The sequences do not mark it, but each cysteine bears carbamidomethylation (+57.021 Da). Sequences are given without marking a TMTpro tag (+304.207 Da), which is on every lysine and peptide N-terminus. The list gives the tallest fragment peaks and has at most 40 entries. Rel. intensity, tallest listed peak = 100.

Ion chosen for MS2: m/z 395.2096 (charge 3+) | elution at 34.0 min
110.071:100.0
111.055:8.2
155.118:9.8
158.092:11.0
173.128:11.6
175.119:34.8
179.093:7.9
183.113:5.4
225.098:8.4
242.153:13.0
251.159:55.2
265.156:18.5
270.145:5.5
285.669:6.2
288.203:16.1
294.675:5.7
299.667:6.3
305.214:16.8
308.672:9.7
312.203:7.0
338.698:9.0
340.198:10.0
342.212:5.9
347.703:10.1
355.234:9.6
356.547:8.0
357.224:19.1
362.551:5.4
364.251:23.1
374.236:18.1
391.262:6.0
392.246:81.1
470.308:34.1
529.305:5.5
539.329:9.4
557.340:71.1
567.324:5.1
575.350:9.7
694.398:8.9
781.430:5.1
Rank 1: SHSLS(ph)IR (prob. 99%)
PTMs: phosphorylation on S5; Elemental formula: C41[13C]7H84N13[15N]2O17P; Bonds covered: 5 of 6; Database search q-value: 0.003; Neutral mass: 1182.607 Da
Assignments: imm H 110.07; b1 392.25; y5-H3PO4 557.34; y1 175.12; y4-H3PO4 470.31; a1 364.25; y3-H3PO4 357.22; b2^2 265.16; whole tag 305.21; y2 288.20; y1-NH3 158.09; y6-H3PO4^2 347.70; b3^2 308.67; y6-H3PO4 694.40; int HS 225.10; b3-H2O^2 299.67; b2 529.31; precursor-H3PO4^3 362.55

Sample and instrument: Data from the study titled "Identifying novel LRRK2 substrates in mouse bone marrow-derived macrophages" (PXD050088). Origin (species): Mus musculus. Recorded for this sample: material: bone marrow-derived macrophages. Peptides were generated by digestion with trypsin. Instrument: Orbitrap Eclipse (fragmentation by HCD).